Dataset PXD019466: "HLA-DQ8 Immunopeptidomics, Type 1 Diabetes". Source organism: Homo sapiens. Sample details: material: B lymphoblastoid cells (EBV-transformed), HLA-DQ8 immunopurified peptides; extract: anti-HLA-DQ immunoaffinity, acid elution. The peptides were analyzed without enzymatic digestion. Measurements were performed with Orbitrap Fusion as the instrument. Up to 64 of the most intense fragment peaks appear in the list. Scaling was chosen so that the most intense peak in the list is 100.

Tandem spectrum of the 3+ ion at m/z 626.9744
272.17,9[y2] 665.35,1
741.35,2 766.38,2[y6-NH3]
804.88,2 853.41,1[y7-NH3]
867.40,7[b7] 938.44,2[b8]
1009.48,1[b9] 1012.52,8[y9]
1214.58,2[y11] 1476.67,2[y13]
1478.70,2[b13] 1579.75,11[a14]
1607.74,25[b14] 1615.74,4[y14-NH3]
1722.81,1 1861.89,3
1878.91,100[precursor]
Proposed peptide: FVRFDSDAASPREEPR (0.90)
Mass error: -0.3 ppm | Backbone bonds with an ion: 7 of 15 | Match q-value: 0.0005 | Protein match: HLA class I histocompatibility antigen, B alpha chain (HLA-B, P01889) | Precursor neutral mass: 1877.901 Da